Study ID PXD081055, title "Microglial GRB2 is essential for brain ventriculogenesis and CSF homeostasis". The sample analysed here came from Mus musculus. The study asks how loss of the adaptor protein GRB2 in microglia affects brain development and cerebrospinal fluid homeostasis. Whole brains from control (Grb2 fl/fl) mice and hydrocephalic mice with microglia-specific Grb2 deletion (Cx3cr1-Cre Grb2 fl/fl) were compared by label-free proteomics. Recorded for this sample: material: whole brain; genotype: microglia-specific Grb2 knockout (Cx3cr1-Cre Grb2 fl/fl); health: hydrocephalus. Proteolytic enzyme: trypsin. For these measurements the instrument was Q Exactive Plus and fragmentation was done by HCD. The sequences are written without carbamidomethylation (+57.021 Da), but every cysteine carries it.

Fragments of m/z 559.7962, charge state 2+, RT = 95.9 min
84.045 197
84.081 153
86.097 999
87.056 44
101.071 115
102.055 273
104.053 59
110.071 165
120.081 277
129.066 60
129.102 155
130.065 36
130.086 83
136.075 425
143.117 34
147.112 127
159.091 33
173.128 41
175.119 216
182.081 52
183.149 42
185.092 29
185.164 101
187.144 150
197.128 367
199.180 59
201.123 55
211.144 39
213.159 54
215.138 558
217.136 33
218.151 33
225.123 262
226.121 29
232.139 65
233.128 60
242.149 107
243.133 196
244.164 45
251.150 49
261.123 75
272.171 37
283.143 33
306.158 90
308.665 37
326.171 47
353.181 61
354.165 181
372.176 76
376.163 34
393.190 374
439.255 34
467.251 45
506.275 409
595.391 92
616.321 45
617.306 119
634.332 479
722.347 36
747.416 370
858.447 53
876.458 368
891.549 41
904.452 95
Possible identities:
* ELELQISMR 99%
Modified residues: none
Formula: C47H83N13O16S
Calculated mass: 1117.5801 Da
Mass error: -2.1 ppm
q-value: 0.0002
Protein: Protein RUFY3 (Rufy3, Q9D394)
Position in protein: 362-370
Organism: Mus musculus
Precursor neutral mass: 1117.578 Da
Residues whose order the peaks leave open: E1-L2
Peak identities: 84.045 (imm(E-H2O)), 86.097 (imm(L/I)), 101.071 (imm(Q)), 102.055 (a1), 104.053 (imm(M)), 173.128 (IS-CO internal), 175.119 (y1), 201.123 (IS internal), 215.138 (a2), 225.123 (b2-H2O), 242.149 (LQ internal), 243.133 (b2), 306.158 (y2), 308.665 (y5-H2O^2), 354.165 (b3-H2O), 372.176 (b3), 376.163 (y3-NH3), 393.190 (y3), 467.251 (b4-H2O), 506.275 (y4), 616.321 (y5-H2O), 617.306 (y5-NH3), 634.332 (y5), 747.416 (y6), 858.447 (y7-H2O), 876.458 (y7)